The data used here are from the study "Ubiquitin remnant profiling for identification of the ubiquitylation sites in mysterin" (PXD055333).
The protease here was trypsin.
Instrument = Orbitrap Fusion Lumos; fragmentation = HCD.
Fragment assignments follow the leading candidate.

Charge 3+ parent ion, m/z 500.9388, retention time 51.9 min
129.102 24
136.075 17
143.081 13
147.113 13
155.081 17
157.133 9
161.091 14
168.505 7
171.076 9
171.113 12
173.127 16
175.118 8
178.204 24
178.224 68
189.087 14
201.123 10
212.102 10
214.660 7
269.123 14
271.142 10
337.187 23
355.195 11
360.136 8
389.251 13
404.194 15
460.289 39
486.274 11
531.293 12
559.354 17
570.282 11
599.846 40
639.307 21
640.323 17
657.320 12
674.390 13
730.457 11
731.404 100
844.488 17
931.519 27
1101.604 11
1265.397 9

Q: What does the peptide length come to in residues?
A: It contains 14 residues.

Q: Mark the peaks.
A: {"129.102": "y1-H2O", "147.113": "y1", "155.081": "internal-PG", "161.091": "a2", "171.076": "b2-H2O", "171.113": "internal-GI", "173.127": "internal-IS-CO", "189.087": "b2", "201.123": "internal-IS", "212.102": "internal-NP", "269.123": "internal-NPG", "355.195": "internal-PGIS", "389.251": "y2", "460.289": "y3", "559.354": "y4", "570.282": "b6", "599.846": "y11++", "639.307": "b7-H2O", "657.320": "b7", "674.390": "y5", "731.404": "y6", "844.488": "y7", "931.519": "y8"}

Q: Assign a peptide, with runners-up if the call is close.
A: STNPGISIGDVAK(+114.04)K, probability 99%

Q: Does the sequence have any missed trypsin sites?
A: There are none.

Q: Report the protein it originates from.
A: High mobility group protein B3 (HMGB3, O15347), residues 113 to 126.

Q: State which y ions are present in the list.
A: y1, y2, y3, y4, y5, y6, y7, y8 and y11.

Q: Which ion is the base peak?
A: m/z 731.404 is assigned as y6, that is, the last 6 residues (GDVAKK), charge 1+.